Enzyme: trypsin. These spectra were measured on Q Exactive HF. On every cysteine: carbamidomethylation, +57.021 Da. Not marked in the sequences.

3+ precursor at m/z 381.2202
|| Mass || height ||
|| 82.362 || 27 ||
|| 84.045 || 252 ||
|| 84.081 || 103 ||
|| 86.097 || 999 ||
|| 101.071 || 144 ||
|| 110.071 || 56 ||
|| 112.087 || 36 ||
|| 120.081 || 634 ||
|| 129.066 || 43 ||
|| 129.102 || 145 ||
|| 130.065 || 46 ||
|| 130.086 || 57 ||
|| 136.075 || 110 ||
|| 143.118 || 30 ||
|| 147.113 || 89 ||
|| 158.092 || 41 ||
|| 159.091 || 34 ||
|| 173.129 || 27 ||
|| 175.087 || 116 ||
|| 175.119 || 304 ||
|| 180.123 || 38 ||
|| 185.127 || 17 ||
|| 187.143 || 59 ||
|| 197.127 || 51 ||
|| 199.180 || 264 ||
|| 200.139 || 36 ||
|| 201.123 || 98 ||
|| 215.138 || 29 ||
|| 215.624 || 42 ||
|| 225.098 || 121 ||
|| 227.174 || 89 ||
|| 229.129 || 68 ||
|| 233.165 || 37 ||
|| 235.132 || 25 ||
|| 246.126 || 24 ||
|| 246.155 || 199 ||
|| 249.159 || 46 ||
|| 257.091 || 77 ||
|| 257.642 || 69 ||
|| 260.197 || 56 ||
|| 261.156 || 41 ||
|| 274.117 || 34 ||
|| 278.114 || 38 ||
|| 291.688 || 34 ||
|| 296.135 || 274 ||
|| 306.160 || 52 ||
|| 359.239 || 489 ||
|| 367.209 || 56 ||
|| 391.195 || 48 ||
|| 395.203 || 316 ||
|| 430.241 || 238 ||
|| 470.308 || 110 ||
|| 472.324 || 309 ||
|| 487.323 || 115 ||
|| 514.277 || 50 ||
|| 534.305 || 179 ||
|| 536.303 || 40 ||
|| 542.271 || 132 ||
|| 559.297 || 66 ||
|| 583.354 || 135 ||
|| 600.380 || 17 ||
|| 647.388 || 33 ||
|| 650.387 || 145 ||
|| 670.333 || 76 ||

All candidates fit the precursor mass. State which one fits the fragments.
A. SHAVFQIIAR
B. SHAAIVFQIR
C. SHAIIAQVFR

The peptide is SHAVFQIIAR (A).

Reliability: 99%
Peak identities:
86.097 imm L/I
120.081 imm F
359.239 y3
395.203 b4
472.324 y4
175.119 y1
296.135 b3
199.180 int. II-CO
84.045 imm Q-NH3
246.155 y2
101.071 imm Q
583.354 y5-NH3
542.271 b5
225.098 b2
227.174 int. II
670.333 b6
229.129 y2-NH3
367.209 a4
110.071 imm H
514.277 a5
158.092 y1-NH3
180.123 y3++
112.087 imm R-NH3
600.380 y5
185.127 int. IA